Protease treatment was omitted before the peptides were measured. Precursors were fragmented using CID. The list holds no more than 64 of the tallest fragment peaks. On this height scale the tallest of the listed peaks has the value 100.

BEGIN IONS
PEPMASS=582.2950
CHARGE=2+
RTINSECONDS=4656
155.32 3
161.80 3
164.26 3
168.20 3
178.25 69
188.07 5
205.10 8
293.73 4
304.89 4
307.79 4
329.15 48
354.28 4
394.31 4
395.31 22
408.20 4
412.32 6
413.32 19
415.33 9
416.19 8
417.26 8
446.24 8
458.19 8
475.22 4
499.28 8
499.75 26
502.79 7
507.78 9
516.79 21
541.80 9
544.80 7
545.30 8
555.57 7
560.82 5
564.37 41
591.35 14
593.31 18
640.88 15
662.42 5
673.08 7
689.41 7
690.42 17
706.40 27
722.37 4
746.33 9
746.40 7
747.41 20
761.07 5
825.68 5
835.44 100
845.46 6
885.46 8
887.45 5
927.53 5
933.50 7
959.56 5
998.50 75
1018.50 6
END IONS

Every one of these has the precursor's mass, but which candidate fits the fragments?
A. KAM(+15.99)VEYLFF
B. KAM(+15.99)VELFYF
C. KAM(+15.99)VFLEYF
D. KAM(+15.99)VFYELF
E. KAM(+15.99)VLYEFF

KAM(+15.99)VFLEYF, candidate C.

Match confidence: 98%
Interpreted peaks: {"y(2)": 329.15, "y(3)": 458.19, "b(4)": 446.24, "b(5)": 593.31, "b(6)": 706.40, "b(7)": 835.44, "b(8)": 998.50, "b(8)²⁺": 499.75}